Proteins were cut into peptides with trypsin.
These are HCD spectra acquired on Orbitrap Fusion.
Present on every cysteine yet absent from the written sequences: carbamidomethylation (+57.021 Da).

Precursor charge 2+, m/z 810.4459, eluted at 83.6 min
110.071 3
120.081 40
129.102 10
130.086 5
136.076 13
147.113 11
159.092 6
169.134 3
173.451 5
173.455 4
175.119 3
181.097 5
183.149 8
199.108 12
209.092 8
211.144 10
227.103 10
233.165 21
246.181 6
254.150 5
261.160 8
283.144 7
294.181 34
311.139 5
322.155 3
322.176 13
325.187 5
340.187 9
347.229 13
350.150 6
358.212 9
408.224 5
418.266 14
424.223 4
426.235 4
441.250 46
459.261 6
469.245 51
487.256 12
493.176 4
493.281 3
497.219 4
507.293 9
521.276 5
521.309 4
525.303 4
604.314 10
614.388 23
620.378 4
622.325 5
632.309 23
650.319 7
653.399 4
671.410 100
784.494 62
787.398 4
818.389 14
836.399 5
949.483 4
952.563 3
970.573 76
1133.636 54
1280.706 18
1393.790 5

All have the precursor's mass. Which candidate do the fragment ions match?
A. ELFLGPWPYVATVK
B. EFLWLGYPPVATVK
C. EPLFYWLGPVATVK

C fits best. For the b and y ions, the match counts are 4 for A, 5 for B and 17 for C.

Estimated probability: 99%
Fragment annotation: y7 671.410 | y9 970.573 | y8 784.494 | y10 1133.636 | b4-H2O 469.245 | F immonium 120.081 | b5-H2O 632.309 | y6 614.388 | int. LF-CO 233.165 | y11 1280.706 | y4 418.266 | b6-H2O 818.389 | Y immonium 136.076 | y3 347.229 | b3-H2O 322.176 | a2 199.108 | b4 487.256 | y1 147.113 | b2 227.103 | y1-H2O 129.102 | int. PL 211.144 | int. PLF 358.212 | b3 340.187 | b2-H2O 209.092 | int. LF 261.160 | int. PL-CO 183.149 | int. FY-CO 283.144 | b5 650.319 | W immonium 159.092 | int. YW 350.150 | a4 459.261 | y2 246.181 | b6 836.399 | int. FY 311.139 | a5 622.325 | y12 1393.790 | int. GPVA 325.187 | int. GPV 254.150 | int. PLFY 521.276 | y1-NH3 130.086 | int. LFY 424.223 | int. FYW 497.219 | y7-H2O 653.399 | b7 949.483 | int. YW-CO 322.155 | y9-H2O 952.563